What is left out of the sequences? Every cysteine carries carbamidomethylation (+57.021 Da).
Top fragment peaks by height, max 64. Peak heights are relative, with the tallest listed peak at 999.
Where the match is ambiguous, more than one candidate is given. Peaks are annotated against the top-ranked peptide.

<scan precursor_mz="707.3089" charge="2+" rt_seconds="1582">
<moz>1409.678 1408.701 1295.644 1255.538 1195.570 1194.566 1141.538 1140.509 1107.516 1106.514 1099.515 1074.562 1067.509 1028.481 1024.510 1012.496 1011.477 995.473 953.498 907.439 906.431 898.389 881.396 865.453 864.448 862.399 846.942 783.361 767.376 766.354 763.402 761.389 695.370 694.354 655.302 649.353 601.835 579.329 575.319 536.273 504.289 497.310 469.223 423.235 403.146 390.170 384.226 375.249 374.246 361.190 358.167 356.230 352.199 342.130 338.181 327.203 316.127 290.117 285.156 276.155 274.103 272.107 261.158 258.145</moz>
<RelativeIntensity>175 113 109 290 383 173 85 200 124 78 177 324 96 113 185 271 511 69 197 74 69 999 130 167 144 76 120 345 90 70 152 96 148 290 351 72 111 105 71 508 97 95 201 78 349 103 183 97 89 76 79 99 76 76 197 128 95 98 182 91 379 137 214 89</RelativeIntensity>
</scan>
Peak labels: 338.181 y2 +YR, 469.223 y3 +M, 655.302 y4 +W, 783.361 y5 +Q, 898.389 y6 +D, 1011.477 y7 +I, 1140.509 y8 +E, 1255.538 y9 +D, 274.103 b3 +SAD, 403.146 b4 +E
First choice: SADEIDQWMYR, 99%
Calculated monoisotopic mass: 1412.6031 Da
Error: +0.1 ppm
Share of listed intensity explained: 34%
Bond coverage: 8 of 10
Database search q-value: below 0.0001
Protein match: Polyketide synthase (MXAN_4528, Q1D3S7)
Location: 1213-1223
Measured neutral mass: 1412.603 Da
Likely interfering peptide: THLAGVDPDEAFSQIPYEK/3 at m/z 706.34, with 276.155 y2, 352.199 b3, 423.235 b4, 536.273 y4, 579.329 b6, 649.353 y5, 694.354 b7, 864.448 y7, 906.431 b9, 1106.514 b11

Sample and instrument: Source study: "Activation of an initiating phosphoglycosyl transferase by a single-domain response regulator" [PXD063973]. The sample material stems from Myxococcus xanthus DK 1622. Experimental condition: strain: DK1622 background; material: cells. Digestion protease: trypsin. Which instrument and fragmentation? Orbitrap Exploris 480 and HCD.